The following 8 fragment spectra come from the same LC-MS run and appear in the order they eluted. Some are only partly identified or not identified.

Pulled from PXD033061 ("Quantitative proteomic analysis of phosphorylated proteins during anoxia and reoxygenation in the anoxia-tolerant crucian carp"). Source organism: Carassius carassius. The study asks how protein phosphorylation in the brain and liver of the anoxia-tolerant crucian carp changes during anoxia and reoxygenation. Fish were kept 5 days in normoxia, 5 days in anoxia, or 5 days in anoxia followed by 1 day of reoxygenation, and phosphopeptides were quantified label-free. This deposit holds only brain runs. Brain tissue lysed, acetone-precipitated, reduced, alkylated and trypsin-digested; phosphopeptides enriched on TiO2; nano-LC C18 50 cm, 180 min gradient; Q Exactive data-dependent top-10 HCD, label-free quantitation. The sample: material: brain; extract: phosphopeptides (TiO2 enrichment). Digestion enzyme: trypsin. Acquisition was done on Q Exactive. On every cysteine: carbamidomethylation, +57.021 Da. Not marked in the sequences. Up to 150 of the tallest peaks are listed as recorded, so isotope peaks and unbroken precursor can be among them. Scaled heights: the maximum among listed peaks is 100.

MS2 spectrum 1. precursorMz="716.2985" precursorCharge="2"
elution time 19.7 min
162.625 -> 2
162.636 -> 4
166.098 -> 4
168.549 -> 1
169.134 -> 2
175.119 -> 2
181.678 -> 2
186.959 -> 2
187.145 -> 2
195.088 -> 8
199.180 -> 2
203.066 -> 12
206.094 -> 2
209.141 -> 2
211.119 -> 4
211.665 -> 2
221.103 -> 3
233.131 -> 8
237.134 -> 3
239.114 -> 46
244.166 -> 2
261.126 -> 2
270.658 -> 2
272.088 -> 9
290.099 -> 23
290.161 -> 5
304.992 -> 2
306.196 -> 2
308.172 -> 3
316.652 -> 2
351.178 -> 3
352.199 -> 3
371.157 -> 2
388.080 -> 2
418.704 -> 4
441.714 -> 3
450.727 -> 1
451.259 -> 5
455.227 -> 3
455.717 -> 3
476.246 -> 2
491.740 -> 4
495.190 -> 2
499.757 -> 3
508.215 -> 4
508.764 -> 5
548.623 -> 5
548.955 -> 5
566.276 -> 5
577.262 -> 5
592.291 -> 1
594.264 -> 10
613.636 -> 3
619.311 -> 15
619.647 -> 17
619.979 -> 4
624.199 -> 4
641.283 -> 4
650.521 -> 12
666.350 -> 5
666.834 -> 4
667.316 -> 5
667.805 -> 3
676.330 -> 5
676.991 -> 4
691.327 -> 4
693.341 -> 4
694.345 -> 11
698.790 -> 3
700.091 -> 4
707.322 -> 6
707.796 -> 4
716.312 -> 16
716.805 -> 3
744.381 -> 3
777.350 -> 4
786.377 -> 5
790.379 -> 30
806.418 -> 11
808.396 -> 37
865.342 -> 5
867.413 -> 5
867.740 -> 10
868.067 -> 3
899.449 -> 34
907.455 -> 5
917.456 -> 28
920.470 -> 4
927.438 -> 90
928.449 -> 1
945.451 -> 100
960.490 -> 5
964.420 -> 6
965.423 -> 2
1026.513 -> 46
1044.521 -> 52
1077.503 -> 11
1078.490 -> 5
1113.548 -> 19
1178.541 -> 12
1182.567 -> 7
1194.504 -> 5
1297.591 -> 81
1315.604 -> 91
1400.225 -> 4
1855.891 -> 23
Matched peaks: y3 +SS[Phospho]D = 388.080, y5 +HV = 624.199, b2 +HT = 239.114, b3 +L = 352.199, b4 +V = 451.259, b6 +NE = 694.345, b7 +N = 808.396, b8 +H = 945.451, b9 +V = 1044.521, b10^2 +S = 566.276, y2-H3PO4 = 203.066, y3-H3PO4 = 290.099, b2-H2O = 221.103, b6-H2O = 676.330, b7-H2O = 790.379, b8-H2O = 927.438, b9-H2O = 1026.513, b10-H2O = 1113.548, a2 = 211.119, a8 = 917.456, prec-H3PO4^2 = 667.316, prec-NH3^2 = 707.796, int(HV-CO) = 209.141, int(HV) = 237.134, int(NHV) = 351.178, b8-H2O 13C = 928.449
Proposed sequence: HTLVNENHVSS[Phospho]D
Confidence: 85%
Other contenders: HTLVNENHVS[Phospho]SD (prob. 10%)
The doubt is over which residue is modified.
Elemental formula: C55H87N18O25P
Matched intensity: 48%
Specificity: one end was not made by the enzyme

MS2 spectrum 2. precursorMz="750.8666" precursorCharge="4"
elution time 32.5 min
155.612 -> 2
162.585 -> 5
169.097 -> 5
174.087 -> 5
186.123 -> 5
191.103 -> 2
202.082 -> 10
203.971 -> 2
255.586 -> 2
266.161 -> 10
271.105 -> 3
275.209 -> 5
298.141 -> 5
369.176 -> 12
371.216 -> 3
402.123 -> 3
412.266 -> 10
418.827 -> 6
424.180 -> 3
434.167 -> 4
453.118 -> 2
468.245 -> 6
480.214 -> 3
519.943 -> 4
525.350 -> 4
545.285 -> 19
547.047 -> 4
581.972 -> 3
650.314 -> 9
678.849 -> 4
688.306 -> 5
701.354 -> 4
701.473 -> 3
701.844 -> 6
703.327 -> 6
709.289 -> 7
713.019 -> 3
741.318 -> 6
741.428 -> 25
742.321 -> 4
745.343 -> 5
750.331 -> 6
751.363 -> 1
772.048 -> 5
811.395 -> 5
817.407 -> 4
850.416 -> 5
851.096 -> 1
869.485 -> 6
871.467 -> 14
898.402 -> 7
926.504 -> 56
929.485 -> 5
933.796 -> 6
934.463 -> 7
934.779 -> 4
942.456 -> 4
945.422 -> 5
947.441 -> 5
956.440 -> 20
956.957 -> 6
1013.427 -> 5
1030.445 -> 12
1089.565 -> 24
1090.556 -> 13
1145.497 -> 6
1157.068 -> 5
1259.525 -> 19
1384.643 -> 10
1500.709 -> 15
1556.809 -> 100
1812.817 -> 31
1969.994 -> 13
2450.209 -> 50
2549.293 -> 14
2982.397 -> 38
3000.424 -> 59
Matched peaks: y2 +KK = 275.209, y3 +H = 412.266, y4 +I = 525.350, y6 +SE = 741.428, y6^2 = 371.216, y7 +Q = 869.485, y8 +G = 926.504, y9 +Y = 1089.565, y9^2 = 545.285, y14 = 1556.809, y16^2 +GK = 871.467, y22^2 = 1157.068, y23 +H = 2450.209, y23^3 = 817.407, y24 +V = 2549.293, y26^3 +SY = 933.796, b2 +NS = 202.082, b6 = 688.306, b12 = 1259.525, b18 = 1812.817, b19^2 +V = 956.440, b3-H2O = 271.105, b4-H2O = 434.167, b9-NH3 = 898.402, b10-NH3 = 1013.427, b19-H2O^2 = 947.441, a2 = 174.087, int(PA) = 169.097, int(GK) = 186.123, int(HK) = 266.161, int(PAE) = 298.141, int(PAEA) = 369.176, int(DNN[Deamidated]G) = 402.123, int(PAEAV) = 468.245
Proposed sequence: NSSYVHGGLDNN[Deamidated]GKPAEAVYGQSEIHKK
Confidence: 75%
Other contenders: NSSYVHGGLDN[Deamidated]NGKPAEAVYGQSEIHKK (prob. 20%)
The doubt is over which residue is modified.

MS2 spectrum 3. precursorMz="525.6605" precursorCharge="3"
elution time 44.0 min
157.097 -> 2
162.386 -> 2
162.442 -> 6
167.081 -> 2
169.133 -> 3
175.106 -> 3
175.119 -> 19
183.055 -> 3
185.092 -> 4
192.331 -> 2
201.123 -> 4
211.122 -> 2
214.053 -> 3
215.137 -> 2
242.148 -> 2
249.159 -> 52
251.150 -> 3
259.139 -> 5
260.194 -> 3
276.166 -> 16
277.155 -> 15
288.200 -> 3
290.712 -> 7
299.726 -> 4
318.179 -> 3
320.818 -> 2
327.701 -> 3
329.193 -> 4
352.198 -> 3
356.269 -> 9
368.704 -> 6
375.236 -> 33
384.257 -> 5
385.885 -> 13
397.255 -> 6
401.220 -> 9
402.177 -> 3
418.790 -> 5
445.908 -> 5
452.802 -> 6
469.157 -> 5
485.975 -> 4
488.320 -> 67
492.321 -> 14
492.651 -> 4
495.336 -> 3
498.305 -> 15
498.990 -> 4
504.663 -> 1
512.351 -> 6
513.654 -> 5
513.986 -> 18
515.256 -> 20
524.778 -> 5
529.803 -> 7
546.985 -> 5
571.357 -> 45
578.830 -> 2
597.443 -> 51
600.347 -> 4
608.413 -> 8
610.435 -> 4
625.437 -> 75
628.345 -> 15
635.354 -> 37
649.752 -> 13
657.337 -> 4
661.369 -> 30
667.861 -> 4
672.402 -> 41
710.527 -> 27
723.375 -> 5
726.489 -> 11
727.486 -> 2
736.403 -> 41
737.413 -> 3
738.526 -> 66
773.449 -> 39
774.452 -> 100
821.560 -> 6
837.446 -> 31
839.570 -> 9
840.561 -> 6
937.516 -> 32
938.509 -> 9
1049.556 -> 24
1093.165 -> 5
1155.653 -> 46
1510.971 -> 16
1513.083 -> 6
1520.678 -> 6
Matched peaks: y1 +R = 175.119, y2 +T = 276.166, y3 +V = 375.236, y4 +L = 488.320, y5 +M[Oxidation] = 635.354, y5^2 = 318.179, y6 +T = 736.403, y6^2 = 368.704, y7 +T = 837.446, b5 = 512.351, b6 +I = 625.437, b7 +L = 738.526, b8 +T = 839.570, y2-NH3 = 259.139, y5-CH4SO = 571.357, y6-CH4SO = 672.402, y7-CH4SO = 773.449, b5-NH3 = 495.336, b6-NH3 = 608.413, b8-H2O = 821.560, a6 = 597.443, a7 = 710.527, int(GAI) = 242.148, y6 13C = 737.413
Proposed sequence: K[Methyl]LKGAILTTM[Oxidation]LVTR
Confidence: 45%
Other contenders: KLK[Methyl]GAILTTM[Oxidation]LVTR (prob. 45%)
The doubt is over which residue is modified.

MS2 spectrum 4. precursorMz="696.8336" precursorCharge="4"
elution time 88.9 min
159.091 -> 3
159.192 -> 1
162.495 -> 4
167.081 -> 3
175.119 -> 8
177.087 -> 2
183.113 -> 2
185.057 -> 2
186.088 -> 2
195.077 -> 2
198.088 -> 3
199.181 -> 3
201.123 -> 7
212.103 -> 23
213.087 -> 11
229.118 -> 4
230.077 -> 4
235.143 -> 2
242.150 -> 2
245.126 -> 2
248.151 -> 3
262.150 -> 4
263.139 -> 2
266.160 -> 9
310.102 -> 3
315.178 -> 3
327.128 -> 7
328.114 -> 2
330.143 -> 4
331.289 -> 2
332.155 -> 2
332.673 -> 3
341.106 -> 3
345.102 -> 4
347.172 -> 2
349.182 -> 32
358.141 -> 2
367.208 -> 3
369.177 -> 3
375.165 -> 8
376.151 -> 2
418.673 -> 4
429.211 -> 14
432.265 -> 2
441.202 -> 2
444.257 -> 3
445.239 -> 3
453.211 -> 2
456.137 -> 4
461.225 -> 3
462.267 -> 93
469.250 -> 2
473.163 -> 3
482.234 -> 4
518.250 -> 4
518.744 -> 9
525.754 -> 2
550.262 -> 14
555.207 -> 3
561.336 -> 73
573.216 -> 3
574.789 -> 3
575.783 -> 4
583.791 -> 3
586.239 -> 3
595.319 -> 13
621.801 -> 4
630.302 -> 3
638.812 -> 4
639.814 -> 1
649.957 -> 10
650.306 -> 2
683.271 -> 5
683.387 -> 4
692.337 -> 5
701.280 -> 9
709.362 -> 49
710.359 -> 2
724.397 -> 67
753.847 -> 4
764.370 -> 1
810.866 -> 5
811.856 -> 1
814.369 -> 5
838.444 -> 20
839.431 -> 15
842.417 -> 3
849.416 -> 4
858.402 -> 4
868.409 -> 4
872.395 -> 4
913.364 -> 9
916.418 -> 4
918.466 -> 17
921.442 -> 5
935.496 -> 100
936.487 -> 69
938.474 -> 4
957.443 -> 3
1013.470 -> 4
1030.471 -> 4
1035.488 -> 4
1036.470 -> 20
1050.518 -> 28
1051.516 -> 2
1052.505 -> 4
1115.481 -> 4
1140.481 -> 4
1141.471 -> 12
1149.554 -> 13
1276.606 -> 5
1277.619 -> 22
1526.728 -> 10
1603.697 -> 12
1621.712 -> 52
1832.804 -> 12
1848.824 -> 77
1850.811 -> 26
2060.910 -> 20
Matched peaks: y1 +R = 175.119, y2 +S = 262.150, y3 +S = 349.182, y4 +L = 462.267, y5 +V = 561.336, y6 +Y = 724.397, y7 +N = 838.444, y8 +P = 935.496, y9 +D = 1050.518, b2 +HK = 266.160, b3 +T = 367.208, b4 +D = 482.234, b5 +L = 595.319, b6 +N = 709.362, b8 +PD = 921.442, b8^2 = 461.225, b9 +N[Deamidated] = 1036.470, b9^2 = 518.744, b10 +L = 1149.554, b11 +Q = 1277.619, b14^2 +GGD = 753.847, b15 +D = 1621.712, b19 = 2060.910, y2-NH3 = 245.126, y3-NH3 = 332.155, y4-H2O = 444.257, y4-NH3 = 445.239, y8-NH3 = 918.466, b2-H2O = 248.151, b11-H2O^2 = 630.302, b15-H2O = 1603.697, b17-NH3 = 1832.804, b17-H2O^2 = 916.418, prec-H2O^4 = 692.337, int(LS-H2O) = 183.113, int(QG) = 186.088, int(LS) = 201.123, int(NP) = 212.103, int(PD) = 213.087, int(DL) = 229.118, int(GGD) = 230.077, int(YV-CO) = 235.143, int(LQ) = 242.150, int(YV) = 263.139, int(NPD) = 327.128, int(PDN[Deamidated]) = 328.114, int(GGDD) = 345.102, int(PNY) = 375.165, y9 13C = 1051.516
Proposed sequence: HKTDLNPDN[Deamidated]LQGGDDLDPNYVLSSR
Confidence: 60%
Other contenders: HKTDLNPDNLQGGDDLDPNYVLSSR as its M+1 isotope (prob. 35%)

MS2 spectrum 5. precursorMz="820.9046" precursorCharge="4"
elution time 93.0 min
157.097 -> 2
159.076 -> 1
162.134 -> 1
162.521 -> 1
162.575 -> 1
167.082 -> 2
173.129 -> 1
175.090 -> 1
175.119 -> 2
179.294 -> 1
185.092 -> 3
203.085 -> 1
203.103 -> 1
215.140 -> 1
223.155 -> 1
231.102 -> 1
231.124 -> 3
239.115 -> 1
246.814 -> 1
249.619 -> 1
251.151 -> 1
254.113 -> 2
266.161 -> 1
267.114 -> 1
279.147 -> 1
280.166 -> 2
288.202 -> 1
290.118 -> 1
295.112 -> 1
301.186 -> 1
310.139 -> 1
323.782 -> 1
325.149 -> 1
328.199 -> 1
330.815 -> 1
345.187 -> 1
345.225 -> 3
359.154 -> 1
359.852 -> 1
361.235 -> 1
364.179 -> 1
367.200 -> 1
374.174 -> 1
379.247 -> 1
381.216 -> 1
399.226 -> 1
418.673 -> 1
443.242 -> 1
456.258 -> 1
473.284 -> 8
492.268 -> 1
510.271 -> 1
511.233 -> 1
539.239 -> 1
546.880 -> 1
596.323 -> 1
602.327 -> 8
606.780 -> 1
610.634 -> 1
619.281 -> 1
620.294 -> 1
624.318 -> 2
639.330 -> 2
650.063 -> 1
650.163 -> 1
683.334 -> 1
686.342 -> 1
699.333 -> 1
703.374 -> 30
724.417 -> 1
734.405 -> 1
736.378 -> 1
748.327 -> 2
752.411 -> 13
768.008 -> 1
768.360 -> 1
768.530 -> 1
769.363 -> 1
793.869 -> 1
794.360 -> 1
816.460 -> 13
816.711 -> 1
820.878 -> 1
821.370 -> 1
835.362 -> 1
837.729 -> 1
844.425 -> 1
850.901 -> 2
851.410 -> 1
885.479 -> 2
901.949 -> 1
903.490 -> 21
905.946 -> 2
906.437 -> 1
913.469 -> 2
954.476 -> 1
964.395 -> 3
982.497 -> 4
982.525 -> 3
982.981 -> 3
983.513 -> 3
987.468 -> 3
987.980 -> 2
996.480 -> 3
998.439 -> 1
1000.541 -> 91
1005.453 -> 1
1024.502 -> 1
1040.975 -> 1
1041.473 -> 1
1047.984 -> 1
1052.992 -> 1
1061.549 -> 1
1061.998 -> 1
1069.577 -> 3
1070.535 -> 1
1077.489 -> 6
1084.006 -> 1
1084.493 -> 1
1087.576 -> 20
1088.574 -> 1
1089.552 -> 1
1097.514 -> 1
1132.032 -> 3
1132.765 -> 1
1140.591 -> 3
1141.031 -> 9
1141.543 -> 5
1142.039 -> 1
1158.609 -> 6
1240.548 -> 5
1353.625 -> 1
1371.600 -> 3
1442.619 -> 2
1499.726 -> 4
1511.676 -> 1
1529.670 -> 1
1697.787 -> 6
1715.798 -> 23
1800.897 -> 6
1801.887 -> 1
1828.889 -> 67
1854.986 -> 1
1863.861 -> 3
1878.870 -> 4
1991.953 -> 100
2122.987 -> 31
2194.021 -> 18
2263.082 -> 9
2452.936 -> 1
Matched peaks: no ion series assigned
Proposed sequence: no confident match

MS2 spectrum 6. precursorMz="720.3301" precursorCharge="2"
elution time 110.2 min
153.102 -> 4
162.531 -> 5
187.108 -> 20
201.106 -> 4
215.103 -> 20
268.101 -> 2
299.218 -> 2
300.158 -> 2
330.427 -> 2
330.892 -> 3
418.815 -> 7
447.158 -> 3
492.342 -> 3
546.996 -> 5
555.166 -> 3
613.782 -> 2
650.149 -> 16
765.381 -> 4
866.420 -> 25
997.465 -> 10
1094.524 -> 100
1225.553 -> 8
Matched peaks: y6 = 765.381, y7 +T = 866.420, y8 +M = 997.465, y9 +P = 1094.524, y10 +M = 1225.553, b2 +DV = 215.103, a2 = 187.108
Proposed sequence: DVMPMTDFNLEK
Confidence: 90%
Elemental formula: C62H98N14O21S2
Matched intensity: 74%
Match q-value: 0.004
Specificity: one end was not made by the enzyme

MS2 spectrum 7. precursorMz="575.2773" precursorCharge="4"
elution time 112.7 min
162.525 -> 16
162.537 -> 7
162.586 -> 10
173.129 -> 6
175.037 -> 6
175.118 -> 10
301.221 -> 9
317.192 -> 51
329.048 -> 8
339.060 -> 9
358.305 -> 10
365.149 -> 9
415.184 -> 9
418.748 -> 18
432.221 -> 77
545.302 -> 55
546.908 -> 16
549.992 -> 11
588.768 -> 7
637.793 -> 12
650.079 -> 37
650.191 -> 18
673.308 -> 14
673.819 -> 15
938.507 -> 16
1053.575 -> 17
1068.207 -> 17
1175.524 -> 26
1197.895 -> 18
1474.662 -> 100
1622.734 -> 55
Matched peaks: y1 +R = 175.118, y3 +AA = 317.192, y4 +D = 432.221, y5 +L = 545.302, b10 = 1175.524, b11^2 +V = 637.793, b12^2 +A = 673.308, b13 +E = 1474.662, y4-NH3 = 415.184
Proposed sequence: LDNCHSTPLHVAEFMLDAAR as its M+1 isotope
Confidence: 90%
Elemental formula: C98H153N29O31S2
Matched intensity: 51%
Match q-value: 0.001

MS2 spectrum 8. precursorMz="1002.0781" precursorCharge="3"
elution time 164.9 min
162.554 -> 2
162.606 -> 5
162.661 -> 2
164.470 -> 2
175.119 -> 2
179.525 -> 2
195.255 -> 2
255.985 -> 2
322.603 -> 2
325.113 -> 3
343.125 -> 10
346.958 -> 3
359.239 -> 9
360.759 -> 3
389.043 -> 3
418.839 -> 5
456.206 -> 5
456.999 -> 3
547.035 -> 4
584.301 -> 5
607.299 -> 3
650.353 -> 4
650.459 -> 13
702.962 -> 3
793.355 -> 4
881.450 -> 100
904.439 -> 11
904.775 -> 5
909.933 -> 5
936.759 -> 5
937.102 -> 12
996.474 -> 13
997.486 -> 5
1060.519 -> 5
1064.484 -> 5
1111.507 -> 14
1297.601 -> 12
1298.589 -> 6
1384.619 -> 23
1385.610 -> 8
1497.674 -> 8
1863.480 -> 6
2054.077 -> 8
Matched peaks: y1 +R = 175.119, y3 +IA = 359.239, y7 = 881.450, y8 +D = 996.474, y9 +D = 1111.507, y10 +W = 1297.601, y11 +S = 1384.619, y12 +L = 1497.674, y15^2 +PSH = 909.933, b4-H3PO4 = 343.125, b5-H3PO4 = 456.206, b6-H3PO4 = 584.301
Proposed sequence: S[Phospho]ASDIKS[Phospho]LGS[Phospho]PSHLSWDDPFYDIAR
Confidence: 60%
Other contenders: SAS[Phospho]DIKS[Phospho]LGS[Phospho]PSHLSWDDPFYDIAR (prob. 25%)
The doubt is over which residue is modified.